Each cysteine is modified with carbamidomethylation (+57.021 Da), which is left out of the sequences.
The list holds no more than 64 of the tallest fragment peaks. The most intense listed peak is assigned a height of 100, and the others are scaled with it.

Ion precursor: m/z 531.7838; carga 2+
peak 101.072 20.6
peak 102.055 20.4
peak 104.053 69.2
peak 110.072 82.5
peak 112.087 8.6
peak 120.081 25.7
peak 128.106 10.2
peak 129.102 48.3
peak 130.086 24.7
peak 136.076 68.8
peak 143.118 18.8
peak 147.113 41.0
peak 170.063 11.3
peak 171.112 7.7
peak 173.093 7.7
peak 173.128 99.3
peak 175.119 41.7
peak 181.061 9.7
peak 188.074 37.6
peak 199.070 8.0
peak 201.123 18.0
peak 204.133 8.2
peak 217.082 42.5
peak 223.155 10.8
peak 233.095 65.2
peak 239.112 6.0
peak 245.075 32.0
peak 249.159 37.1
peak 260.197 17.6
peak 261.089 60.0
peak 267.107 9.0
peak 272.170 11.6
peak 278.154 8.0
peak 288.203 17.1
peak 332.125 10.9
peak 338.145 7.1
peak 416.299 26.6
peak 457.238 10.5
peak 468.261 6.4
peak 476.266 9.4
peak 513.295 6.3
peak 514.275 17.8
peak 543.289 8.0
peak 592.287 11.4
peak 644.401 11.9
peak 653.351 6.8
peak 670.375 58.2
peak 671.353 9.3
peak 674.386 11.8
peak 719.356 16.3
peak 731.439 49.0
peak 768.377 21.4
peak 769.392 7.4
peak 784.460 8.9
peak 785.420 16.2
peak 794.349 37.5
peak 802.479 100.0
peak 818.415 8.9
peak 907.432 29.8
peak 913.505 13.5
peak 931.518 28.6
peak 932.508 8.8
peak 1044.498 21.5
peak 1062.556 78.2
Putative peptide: MEASIDRIK
Chance of being right: 99%
Next best: -
Modifications: none
Calculated monoisotopic mass: 1061.5539 Da
Share of listed intensity explained: 41%
Cleavages seen: 7 of 8
Source protein: Guanine nucleotide-binding protein subunit gamma (Gng2, A6KKL4)
Observed mass: 1061.553 Da
Fragment matches: 147.113 [y1+], 260.197 [y2+], 416.299 [y3+], 644.401 [y5+], 731.439 [y6+], 802.479 [y7+], 931.518 [y8+], 261.089 [b2+], 332.125 [b3+], 129.102 [y1-H2O+], 130.086 [y1-NH3+], 784.460 [y7-H2O+], 913.505 [y8-H2O+], 233.095 [a2+], 1062.556 [prec+], 102.055 [immonium E], 104.053 [immonium M], 112.087 [immonium R-NH3]

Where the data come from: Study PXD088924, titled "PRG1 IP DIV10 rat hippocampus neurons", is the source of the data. The biological material was derived from Rattus norvegicus. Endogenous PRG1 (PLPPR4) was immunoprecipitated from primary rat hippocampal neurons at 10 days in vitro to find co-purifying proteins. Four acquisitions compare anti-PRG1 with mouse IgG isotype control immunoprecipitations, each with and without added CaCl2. The sample: material: primary hippocampal neurons, immunoprecipitate; time: 10 days in vitro. Digested with trypsin. Spectra from Q Exactive HF-X. Fragment m/z values are singly charged equivalents where a charge could be assigned, and as recorded otherwise.